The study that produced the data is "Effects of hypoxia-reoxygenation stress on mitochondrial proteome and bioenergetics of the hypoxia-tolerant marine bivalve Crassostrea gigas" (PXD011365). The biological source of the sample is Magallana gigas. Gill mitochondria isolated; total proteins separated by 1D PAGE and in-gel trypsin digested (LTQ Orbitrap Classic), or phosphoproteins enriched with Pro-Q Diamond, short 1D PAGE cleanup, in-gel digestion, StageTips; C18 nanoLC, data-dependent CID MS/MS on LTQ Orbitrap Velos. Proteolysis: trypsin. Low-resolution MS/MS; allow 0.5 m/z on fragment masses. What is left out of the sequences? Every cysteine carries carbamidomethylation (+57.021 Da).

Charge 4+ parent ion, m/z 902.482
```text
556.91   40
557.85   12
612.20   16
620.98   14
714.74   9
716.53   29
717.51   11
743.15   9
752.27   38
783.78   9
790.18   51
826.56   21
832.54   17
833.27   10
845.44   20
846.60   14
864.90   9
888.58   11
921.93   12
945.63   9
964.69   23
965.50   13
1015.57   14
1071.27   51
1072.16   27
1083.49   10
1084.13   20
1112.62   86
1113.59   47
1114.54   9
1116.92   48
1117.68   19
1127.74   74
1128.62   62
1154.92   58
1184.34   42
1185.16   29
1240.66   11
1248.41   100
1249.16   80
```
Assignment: YVIHVASPFPTQTPKEESELIQPAVEGTQAVLK, 90%
Modifications: none; Intensity explained: 55%; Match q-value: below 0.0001; Measured neutral mass: 3605.899 Da; Residues whose order the peaks leave open: Y1-V5, A6-E19, G27-V31, L32-K33
Assigned peaks: 612.20 b5, 620.98 y12^2+, 716.53 y7, 717.51 y7 M+1, 752.27 b20^3+, 845.44 y8, 846.60 y8 M+1, 888.58 b24^3+, 964.69 b26^3+, 1015.57 y10, 1071.27 b19^2+, 1112.62 y11, 1113.59 y11 M+1, 1116.92 b31^3+, 1127.74 b20^2+, 1184.34 b21^2+, 1240.66 y12, 1248.41 b22^2+ or y23^2+